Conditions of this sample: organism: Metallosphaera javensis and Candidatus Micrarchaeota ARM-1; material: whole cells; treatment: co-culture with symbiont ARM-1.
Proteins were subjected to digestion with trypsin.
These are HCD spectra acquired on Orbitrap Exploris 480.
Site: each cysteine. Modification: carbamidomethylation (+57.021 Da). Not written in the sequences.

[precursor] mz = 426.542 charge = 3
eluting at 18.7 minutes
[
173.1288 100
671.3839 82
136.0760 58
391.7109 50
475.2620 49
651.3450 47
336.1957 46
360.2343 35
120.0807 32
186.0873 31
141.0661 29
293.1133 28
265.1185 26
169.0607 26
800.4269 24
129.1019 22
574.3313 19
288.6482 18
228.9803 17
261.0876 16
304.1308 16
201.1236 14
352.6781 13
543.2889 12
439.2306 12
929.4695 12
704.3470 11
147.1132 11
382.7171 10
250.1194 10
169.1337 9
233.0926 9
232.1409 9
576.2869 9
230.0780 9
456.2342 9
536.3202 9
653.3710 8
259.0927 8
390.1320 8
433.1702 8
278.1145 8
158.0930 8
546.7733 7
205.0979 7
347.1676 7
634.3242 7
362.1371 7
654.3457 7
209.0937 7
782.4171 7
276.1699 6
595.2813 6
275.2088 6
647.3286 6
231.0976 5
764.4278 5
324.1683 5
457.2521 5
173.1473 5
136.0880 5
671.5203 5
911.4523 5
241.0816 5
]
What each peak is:
147.1132 y1 +K
360.2343 y3 +GR
475.2620 y4 +D
574.3313 y5 +V
671.3839 y6 +P
336.1957 y6++
800.4269 y7 +E
929.4695 y8 +E
546.7733 y9++ +Y
186.0873 b2 +AN
129.1019 y1-H2O
457.2521 y4-H2O
653.3710 y6-H2O
782.4171 y7-H2O
391.7109 y7-H2O++
911.4523 y8-H2O
456.2342 y8-H2O++
595.2813 y10-NH3++
169.0607 b2-NH3
158.0930 a2
231.0976 int. EE-CO
241.0816 int. EE-H2O
250.1194 int. NY-CO
259.0927 int. EE
265.1185 int. YE-CO
278.1145 int. NY
293.1133 int. YE
136.0760 imm(Y)
Suggested sequence: ANYEEPVDGRK
Conf.: confident
Formula: C54H84N16O20
Monoisotopic mass: 1276.6048 Da
Explained intensity: 55%
Backbone bonds with an ion: 8 of 10
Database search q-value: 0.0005
Precursor neutral mass: 1276.604 Da
Stretches of unproven order: A1-N2, G9-R10